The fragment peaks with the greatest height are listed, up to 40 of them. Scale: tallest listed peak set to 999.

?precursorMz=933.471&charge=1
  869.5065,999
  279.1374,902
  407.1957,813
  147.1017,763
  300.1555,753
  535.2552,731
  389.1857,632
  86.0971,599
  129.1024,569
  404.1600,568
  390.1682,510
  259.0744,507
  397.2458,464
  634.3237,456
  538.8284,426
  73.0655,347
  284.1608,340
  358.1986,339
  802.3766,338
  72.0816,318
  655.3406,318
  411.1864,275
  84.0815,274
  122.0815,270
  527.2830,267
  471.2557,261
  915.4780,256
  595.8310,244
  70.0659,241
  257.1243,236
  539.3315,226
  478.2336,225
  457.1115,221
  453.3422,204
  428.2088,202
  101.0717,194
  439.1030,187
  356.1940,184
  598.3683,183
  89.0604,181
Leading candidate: GELVGAQM[Oxidation]L (secure)
Theoretical neutral mass: 932.4637 Da | Intensity explained: 49% | Bond coverage: 6 of 8 | Protein match: Protein ARMCX6 (ARMCX6, Q7L4S7) | Protein positions: 270-278
Marked peaks:
  869.5065,999 "unassigned"
  279.1374,902 "y2"
  407.1957,813 "y3"
  147.1017,763 "unassigned"
  300.1555,753 "b3"
  535.2552,731 "y5"
  389.1857,632 "y3-18"
  86.0971,599 "Imm-L/I"
  129.1024,569 "unassigned"
  404.1600,568 "int. GAQM[Oxidation]"
  390.1682,510 "unassigned"
  259.0744,507 "unassigned"
  397.2458,464 "unassigned"
  634.3237,456 "y6"
  538.8284,426 "unassigned"
  73.0655,347 "unassigned"
  284.1608,340 "unassigned"
  358.1986,339 "unassigned"
  802.3766,338 "b8"
  72.0816,318 "Imm-V"
  655.3406,318 "b7"
  411.1864,275 "unassigned"
  84.0815,274 "unassigned"
  122.0815,270 "unassigned"
  527.2830,267 "b6"
  471.2557,261 "y5-64"
  915.4780,256 "unassigned"
  595.8310,244 "unassigned"
  70.0659,241 "unassigned"
  257.1243,236 "int. GAQ"
  539.3315,226 "unassigned"
  478.2336,225 "y4"
  457.1115,221 "unassigned"
  453.3422,204 "unassigned"
  428.2088,202 "unassigned"
  101.0717,194 "Imm-Q"
  439.1030,187 "unassigned"
  356.1940,184 "int. VGAQ"
  598.3683,183 "unassigned"
  89.0604,181 "unassigned"

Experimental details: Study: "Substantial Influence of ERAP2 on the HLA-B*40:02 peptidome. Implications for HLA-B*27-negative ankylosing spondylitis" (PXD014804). Sample species: Homo sapiens. Digestion protocol: none (no protease). Instrument: Q Exactive, HCD.